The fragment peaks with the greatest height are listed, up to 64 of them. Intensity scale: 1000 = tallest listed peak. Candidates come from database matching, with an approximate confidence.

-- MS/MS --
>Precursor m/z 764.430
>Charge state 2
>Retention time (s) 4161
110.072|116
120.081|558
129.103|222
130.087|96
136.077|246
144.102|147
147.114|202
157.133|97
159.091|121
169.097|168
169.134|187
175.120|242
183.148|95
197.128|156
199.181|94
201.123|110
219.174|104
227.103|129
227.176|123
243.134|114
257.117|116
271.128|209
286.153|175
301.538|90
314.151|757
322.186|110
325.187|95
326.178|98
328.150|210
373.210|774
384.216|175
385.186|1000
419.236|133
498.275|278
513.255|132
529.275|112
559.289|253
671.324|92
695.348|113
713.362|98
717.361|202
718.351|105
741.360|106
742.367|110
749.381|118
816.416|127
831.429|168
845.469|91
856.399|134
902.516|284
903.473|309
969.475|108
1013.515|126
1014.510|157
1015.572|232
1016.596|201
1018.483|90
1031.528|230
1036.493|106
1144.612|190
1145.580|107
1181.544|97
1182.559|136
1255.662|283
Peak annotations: 175.120 (y1), 845.469 (y8), 902.516 (y9), 1015.572 (y10), 1144.612 (y11), 271.128 (b2), 384.216 (b3), 513.255 (b4), 243.134 (a2)
Proposed peptide: [+27.9949]-ELLELGSNVVIASR (low, 40%)
Measured neutral mass: 1526.845 Da

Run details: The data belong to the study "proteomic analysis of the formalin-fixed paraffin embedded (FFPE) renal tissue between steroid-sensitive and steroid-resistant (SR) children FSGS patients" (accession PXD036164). Derived from Homo sapiens. Experimental condition: material: kidney biopsy, formalin-fixed paraffin-embedded; clinical group: focal segmental glomerulosclerosis (children). Proteolytic enzyme: trypsin. Spectra were acquired by HCD fragmentation; the instrument was Q Exactive HF.